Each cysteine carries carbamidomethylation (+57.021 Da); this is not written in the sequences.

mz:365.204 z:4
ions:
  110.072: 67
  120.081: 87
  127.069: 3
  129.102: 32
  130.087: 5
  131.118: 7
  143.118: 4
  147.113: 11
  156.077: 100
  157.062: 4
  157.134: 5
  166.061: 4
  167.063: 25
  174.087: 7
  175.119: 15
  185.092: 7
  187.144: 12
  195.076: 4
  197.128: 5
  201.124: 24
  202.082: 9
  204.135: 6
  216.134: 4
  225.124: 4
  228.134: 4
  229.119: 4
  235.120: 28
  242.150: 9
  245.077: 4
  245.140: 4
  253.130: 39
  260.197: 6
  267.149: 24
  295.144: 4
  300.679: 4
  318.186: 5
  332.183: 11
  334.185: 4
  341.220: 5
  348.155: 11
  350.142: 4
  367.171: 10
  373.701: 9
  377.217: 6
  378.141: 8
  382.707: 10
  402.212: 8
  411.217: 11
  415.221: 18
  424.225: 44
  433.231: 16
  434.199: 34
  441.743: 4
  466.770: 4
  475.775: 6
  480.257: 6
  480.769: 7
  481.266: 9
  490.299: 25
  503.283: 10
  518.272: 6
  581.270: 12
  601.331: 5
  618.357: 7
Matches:
- NSKPVHTTILNPH, 0.99
Mods: none; Backbone bonds with an ion: 8 of 12; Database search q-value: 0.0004; Source protein: Calcium/calmodulin-dependent protein kinase type II subunit alpha (Camk2a, P11798); Position in protein: 406-418; Neutral mass: 1456.787 Da
Peak identities: 156.077 is y1+; 253.130 is y2+; 127.069 is y2++; 367.171 is y3+; 480.257 is y4+; 202.082 is b2+; 332.183 is b6++; 382.707 is b7++; 433.231 is b8++; 235.120 is y2-H2O+; 350.142 is y3-NH3+; 373.701 is b7-H2O++; 424.225 is b8-H2O++; 480.769 is b9-H2O++; 174.087 is a2+; 334.185 is PVH internal; 341.220 is ILN internal; 110.072 is imm(H)

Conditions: Taxonomy: Mus musculus. Protease: trypsin. Which instrument and fragmentation? Q Exactive and HCD.